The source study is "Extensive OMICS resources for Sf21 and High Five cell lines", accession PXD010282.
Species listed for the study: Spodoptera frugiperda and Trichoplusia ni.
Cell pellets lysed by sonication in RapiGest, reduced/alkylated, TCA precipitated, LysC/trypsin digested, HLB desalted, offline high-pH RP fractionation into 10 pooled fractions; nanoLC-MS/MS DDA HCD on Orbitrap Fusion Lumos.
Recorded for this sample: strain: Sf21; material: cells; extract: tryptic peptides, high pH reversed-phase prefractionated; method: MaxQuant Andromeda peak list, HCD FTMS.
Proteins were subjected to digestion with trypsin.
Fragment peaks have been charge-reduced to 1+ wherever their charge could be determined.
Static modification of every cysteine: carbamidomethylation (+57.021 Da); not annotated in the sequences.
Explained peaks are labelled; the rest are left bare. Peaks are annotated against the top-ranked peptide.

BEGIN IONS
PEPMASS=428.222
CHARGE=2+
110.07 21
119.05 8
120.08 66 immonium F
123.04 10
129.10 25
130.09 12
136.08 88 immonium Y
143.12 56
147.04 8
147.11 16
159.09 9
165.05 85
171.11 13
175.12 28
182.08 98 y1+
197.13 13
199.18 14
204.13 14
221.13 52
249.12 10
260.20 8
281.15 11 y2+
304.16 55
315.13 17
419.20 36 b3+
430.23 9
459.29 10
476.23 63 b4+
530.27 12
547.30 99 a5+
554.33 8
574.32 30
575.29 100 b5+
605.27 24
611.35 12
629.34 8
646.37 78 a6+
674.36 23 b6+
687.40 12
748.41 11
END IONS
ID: RFDGVVY
Confidence in the match: 90%
PTMs: none | Chemical formula: C40H58N10O11 | Calculated monoisotopic mass: 854.4287 Da | Bond coverage: 4 of 6 | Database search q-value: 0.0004 | Measured neutral mass: 854.429 Da | Cleavage: one end was not made by the enzyme